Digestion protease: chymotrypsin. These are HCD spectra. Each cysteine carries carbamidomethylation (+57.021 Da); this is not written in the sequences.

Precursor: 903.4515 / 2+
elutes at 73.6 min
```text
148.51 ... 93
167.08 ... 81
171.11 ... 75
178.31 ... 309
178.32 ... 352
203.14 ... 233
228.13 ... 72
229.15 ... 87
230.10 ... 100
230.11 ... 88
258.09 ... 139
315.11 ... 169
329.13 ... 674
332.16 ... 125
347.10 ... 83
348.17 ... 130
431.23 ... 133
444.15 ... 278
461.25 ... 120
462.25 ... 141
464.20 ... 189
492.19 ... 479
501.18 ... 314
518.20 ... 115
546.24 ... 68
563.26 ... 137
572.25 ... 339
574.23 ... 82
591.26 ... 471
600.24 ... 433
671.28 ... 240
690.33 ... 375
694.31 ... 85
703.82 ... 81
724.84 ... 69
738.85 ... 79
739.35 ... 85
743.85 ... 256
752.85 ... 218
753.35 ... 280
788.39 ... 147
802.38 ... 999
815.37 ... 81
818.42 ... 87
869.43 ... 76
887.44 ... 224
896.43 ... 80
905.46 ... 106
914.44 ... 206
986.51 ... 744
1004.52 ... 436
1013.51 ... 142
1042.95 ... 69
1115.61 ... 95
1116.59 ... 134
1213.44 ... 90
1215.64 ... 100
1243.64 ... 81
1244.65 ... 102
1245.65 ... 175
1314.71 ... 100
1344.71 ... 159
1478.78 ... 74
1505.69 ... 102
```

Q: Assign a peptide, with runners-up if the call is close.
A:
1. CPAYVVKSVPGCEGVAL (99%)

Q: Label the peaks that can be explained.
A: 171.11 = int VA; 203.14 = y2; 228.13 = int GVA; 230.10 = a2; 258.09 = b2; 315.11 = int PGC; 329.13 = b3; 332.16 = int PAY; 347.10 = int GCE; 431.23 = int PAYV; 444.15 = int PGCE; 464.20 = a4; 492.19 = b4; 501.18 = int PGCEG; 563.26 = a5; 591.26 = b5; 600.24 = int PGCEGV; 690.33 = b6; 743.85 = b14-H2O^2+; 752.85 = b14^2+; 753.35 = b14^2+ isotope; 802.38 = y8; 818.42 = b7; 887.44 = b8-H2O; 905.46 = b8; 986.51 = b9-H2O; 1004.52 = b9; 1215.64 = y12; 1314.71 = y13

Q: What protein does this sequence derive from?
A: IgGFc-binding protein (FCGBP, Q9Y6R7), residues 343 to 359.

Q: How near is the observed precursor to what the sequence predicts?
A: With a calculated m/z of 903.4499, the error comes to +1.8 ppm.

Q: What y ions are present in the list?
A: y2, y8, y12 and y13.

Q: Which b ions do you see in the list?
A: b2, b3, b4, b5, b6, b7, b8, b9 and b14.